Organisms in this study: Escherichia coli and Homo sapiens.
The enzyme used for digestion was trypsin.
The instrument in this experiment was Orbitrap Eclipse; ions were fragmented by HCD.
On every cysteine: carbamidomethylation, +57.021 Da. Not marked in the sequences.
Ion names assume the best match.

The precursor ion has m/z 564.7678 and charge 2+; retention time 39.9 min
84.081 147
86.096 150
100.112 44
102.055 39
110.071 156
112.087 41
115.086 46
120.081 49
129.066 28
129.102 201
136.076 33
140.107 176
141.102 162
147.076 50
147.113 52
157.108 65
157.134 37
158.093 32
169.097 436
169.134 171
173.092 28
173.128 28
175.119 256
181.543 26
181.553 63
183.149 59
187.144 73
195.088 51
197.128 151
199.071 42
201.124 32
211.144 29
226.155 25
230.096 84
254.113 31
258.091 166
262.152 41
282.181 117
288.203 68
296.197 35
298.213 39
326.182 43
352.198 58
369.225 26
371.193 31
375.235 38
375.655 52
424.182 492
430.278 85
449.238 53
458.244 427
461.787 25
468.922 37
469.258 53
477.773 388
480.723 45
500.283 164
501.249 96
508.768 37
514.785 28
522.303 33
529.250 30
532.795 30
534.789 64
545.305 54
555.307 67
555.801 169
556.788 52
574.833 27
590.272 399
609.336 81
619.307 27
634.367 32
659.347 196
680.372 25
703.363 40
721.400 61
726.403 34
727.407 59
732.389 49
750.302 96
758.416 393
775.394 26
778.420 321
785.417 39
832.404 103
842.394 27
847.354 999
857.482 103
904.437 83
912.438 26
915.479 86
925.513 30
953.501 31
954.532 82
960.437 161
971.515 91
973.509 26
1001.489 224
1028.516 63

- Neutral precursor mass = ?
  1127.521 Da = 2 × (m/z − 1.00728).

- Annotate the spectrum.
  y1 +R (175.119), y5 (590.272), y6 +C (750.302), y6^2 (375.655), y7 +P (847.354), y7^2 (424.182), y8 +L (960.437), y8^2 (480.723), y9^2 +P (529.250), b2 +AP (169.097), b3 +L (282.181), y1-H2O (157.108), y1-NH3 (158.093), a2 (141.102), immonium L/I (86.096), immonium R-NH3 (112.087)

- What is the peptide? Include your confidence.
  APLPCPTCGR - 0.99
Further peaks fit a co-eluting peptide: KPGDLSDELR [z=2] - b2 (226.155), y2 (288.203), y5 (619.307), y6 (732.389), b8 (842.394), y8 (904.437), y9 (1001.489)